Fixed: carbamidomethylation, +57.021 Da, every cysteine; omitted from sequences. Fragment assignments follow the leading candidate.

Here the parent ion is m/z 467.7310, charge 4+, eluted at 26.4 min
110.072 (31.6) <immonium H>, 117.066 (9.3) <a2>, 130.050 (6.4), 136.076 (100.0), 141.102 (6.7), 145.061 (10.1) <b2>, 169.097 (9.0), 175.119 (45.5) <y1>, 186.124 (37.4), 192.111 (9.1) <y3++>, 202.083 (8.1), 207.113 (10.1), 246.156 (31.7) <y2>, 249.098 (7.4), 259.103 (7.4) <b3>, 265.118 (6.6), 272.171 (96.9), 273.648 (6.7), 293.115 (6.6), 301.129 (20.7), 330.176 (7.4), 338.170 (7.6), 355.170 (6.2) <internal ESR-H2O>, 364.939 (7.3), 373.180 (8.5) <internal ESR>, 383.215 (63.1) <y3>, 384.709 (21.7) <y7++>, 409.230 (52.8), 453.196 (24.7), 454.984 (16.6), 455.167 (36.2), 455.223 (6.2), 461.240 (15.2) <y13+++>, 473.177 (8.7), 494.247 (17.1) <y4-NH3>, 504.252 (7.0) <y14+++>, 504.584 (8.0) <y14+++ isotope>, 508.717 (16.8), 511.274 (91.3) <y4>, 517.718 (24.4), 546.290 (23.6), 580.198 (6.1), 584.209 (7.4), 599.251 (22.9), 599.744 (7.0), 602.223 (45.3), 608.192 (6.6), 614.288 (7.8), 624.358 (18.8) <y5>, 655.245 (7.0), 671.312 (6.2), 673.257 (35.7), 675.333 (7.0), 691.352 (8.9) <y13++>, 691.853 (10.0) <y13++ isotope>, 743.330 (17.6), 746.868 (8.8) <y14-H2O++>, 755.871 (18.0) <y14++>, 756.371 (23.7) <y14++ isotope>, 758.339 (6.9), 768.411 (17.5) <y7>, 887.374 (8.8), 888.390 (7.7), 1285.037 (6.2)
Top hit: GSNVESRPASDGSLQHAR (firm)
Modifications: none | Chemical formula: C74H122N28O29 | Mass error: +0.9 ppm | Observed mass: 1866.895 Da | Order not fixed by the main ion series: G1-S2, S6-D11, G12-S13

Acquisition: This one is from Homo sapiens. enzyme=trypsin. Precursors were fragmented using HCD.